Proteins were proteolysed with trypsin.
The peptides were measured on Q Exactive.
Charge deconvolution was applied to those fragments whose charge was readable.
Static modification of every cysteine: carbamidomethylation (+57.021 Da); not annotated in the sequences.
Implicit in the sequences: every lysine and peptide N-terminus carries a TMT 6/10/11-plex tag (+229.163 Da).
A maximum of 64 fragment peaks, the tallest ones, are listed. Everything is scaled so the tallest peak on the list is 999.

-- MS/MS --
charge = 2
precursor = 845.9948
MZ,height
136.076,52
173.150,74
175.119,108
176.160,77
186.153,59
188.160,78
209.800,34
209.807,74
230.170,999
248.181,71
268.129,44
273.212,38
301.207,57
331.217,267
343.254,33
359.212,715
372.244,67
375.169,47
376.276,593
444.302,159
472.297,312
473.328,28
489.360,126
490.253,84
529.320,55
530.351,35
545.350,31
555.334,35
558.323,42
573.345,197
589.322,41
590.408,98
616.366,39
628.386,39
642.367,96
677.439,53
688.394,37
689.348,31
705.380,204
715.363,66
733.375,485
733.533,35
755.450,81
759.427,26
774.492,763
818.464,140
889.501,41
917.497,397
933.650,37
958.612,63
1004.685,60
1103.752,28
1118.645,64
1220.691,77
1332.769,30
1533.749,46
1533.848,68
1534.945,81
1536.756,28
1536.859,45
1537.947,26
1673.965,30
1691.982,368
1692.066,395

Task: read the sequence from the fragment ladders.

The neutral mass of the precursor (m/z 845.9948, 2+) is 1689.975 Da.

y series, C-terminal end first, starting from the mass of water plus a proton (19.018):
y1 376.276: +357.258 = K(+229.16)
y2 489.360: +113.084 = L/I
y3 590.408: +101.048 = T
y4 677.439: +87.031 = S
y5 774.492: +97.053 = P
y7 958.612: +184.120 = maybe A + L/I; order not shown
y8 1118.645: +160.033 = C(+57.02)
y10 1332.769: +214.124 = maybe L/I + T; order not shown
End of the y ladder to MH+: 358.21 = E with the terminal +229.16

b ions in order from the N-terminus, measured from a proton (1.007):
b1 359.212: +358.205 = E with the terminal +229.16
b2 472.297: +113.085 = L/I
b3 573.345: +101.048 = T
b4 733.375: +160.030 = C(+57.02)
b6 917.497: +184.122 = maybe A + L/I; order not shown

What the steps support is ELTC[184.122 Da]PSTLK; they leave the rest open. Leu and Ile weigh the same, so both are written L.

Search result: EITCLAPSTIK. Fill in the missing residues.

LA weighs 184.121, for the gap of 184.122.
Whole peptide: calculated 1689.974 Da, measured 1689.975.

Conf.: 99%
What each peak is: 230.170: whole tag | 331.217: a1 | 359.212: b1 | 375.169: ITC internal | 376.276: y1 | 444.302: a2 | 472.297: b2 | 489.360: y2 | 545.350: a3 | 555.334: b3-H2O | 573.345: b3 | 590.408: y3 | 677.439: y4 | 705.380: a4 | 715.363: b4-H2O | 733.375: b4 | 774.492: y5 | 889.501: a6 | 917.497: b6 | 958.612: y7 | 1118.645: y8 | 1332.769: y10